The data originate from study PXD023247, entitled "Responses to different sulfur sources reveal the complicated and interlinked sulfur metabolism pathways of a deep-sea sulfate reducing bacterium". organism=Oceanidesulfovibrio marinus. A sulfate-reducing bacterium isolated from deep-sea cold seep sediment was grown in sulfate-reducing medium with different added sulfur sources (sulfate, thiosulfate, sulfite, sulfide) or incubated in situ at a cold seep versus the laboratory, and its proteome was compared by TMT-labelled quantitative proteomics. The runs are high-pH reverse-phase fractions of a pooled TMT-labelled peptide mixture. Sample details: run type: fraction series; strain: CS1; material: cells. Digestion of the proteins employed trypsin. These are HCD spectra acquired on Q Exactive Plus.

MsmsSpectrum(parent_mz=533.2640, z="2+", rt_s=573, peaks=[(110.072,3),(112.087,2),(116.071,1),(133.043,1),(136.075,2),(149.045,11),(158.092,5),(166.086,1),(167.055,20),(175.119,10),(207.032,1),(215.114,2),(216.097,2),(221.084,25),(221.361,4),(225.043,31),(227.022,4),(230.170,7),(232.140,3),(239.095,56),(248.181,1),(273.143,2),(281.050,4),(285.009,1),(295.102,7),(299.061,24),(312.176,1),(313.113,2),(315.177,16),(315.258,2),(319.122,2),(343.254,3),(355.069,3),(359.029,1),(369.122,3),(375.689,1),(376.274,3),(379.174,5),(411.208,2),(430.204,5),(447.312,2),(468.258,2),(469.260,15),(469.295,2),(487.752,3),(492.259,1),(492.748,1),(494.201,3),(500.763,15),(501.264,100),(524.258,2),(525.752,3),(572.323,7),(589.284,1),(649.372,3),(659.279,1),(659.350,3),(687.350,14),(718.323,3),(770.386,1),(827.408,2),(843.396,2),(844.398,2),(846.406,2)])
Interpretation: (tmt)-INDDM(ox)GR (0.99)
Monoisotopic mass: 1064.5123 Da; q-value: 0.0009; Organism: Oceanidesulfovibrio marinus; Precursor neutral mass: 1064.513 Da
Ions assigned:
112.087	immonium R-17
158.092	y1-17
175.119	y1
215.114	y2-17
230.170	cleaved tag
232.140	y2
239.095	y4-17^2
315.177	y3-64
315.258	a1
343.254	b1
379.174	y3
430.204	y4-64
494.201	y4
501.264	p-64^2
524.258	p-18^2
572.323	b3
659.350	a4
687.350	b4
770.386	b5-64
827.408	b6-64